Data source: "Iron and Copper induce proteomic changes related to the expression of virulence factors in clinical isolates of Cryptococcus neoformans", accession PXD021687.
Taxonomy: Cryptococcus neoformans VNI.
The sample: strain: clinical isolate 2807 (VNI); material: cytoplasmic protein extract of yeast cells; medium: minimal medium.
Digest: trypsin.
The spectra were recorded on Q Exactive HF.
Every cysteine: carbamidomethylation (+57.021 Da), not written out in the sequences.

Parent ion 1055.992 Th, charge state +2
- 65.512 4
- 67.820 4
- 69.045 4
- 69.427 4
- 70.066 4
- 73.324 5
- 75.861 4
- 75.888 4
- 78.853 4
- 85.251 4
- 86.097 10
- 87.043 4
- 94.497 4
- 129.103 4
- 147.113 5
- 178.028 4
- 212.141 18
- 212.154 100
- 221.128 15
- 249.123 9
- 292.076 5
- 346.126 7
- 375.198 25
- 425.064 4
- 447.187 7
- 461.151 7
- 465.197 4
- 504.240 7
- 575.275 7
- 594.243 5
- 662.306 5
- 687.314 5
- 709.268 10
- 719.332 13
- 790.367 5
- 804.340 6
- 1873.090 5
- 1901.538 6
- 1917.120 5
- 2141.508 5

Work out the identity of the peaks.
- 375.198: y4
- 221.128: a2
- 719.332: y8
- 86.097: immonium L/I
- 709.268: b6
- 249.123: b2
- 346.126: int. SEE
- 504.240: y5
- 575.275: y6
- 447.187: b4-H2O
- 461.151: int. SEED
- 804.340: b7-H2O
- 662.306: y7
- 147.113: y1
- 594.243: b5
- 790.367: y9
- 465.197: b4
- 129.103: y1-H2O

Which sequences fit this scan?
TFSEEDILSAIDAGSAEGGNK (0.99)

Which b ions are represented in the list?
b2, b4, b5 and b6.

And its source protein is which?
3'(2'),5'-bisphosphate nucleotidase (CNAG_07354, J9VIS3), residues 110 to 130.

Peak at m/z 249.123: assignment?
m/z 249.123 = b2; the first 2 residues (TF), charge 1+.